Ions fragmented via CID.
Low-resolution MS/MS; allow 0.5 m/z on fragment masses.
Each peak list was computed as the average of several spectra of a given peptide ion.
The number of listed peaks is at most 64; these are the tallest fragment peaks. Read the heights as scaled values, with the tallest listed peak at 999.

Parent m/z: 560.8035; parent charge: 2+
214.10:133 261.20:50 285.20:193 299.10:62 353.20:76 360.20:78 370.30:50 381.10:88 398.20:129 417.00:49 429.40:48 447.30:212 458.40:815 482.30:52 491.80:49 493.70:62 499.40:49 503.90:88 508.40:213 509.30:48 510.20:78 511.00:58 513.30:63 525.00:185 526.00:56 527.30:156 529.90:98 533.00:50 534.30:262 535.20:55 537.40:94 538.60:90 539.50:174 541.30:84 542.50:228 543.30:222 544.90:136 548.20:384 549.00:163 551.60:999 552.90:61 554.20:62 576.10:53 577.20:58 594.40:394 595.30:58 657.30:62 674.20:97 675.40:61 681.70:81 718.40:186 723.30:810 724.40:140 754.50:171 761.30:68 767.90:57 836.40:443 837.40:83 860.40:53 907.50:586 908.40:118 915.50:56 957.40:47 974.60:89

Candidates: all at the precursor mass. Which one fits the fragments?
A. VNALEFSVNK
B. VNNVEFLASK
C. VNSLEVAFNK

Choice A, VNALEFSVNK. b and y ions matched: 16 for A, 4 for B and 7 for C.

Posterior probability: 0.99
Peak labels:
ion	m/z
b2	214.10
y2	261.20
b3	285.20
y3	360.20
a4	370.30
b4	398.20
y4	447.30
b5-NH3	510.20
b5	527.30
precursor-H2O++	551.60
y5	594.40
y5 isotope	595.30
b6-NH3	657.30
y6	723.30
y6 isotope	724.40
b7	761.30
y7	836.40
y7 isotope	837.40
b8	860.40
y8	907.50
y8 isotope	908.40
b9-NH3	957.40
b9	974.60